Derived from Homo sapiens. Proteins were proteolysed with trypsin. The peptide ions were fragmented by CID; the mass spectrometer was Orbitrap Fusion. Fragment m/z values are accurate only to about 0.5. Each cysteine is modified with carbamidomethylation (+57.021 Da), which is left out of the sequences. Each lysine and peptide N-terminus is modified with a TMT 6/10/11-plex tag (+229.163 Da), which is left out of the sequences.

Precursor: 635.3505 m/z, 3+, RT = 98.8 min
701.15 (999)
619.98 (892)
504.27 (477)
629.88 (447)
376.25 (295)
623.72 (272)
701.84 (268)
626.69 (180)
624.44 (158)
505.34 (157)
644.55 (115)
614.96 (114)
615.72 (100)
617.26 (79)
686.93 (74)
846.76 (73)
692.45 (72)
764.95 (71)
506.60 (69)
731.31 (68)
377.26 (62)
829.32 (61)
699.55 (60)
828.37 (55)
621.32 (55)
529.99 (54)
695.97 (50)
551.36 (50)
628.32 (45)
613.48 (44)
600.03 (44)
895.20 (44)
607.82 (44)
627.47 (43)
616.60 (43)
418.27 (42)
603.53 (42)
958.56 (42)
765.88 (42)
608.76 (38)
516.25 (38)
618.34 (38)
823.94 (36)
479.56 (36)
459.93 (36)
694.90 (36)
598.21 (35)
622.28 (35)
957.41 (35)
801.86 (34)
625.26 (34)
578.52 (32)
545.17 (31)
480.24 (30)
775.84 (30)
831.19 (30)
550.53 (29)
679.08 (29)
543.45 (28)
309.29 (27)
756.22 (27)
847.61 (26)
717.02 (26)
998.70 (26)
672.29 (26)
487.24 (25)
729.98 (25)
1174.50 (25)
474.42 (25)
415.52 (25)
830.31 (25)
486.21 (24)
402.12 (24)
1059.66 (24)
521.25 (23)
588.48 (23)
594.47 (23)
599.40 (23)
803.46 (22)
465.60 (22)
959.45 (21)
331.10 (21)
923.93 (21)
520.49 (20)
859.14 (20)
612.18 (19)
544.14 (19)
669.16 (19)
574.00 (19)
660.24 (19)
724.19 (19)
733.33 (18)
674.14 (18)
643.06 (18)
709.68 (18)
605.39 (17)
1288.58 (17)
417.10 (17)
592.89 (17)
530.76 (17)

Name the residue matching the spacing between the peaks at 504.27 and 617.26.
Measured gap 112.99 versus residue mass 113.08: a match to leucine or isoleucine (L/I).

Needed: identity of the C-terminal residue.
It is lysine (K).

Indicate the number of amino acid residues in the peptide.
It has 13 residues.

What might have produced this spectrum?
LEGVAEETDNLQK 99%

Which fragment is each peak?
376.25 y(1), 377.26 y(1) isotope, 504.27 y(2), 505.34 y(2) isotope, 617.26 y(3), 618.34 y(3) isotope, 628.32 b(4), 644.55 b(10)²⁺, 701.15 b(11)²⁺, 731.31 y(4), 957.41 b(7)

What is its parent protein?
Laminin subunit alpha-1 (LAMA1, P25391), residues 1619 to 1631.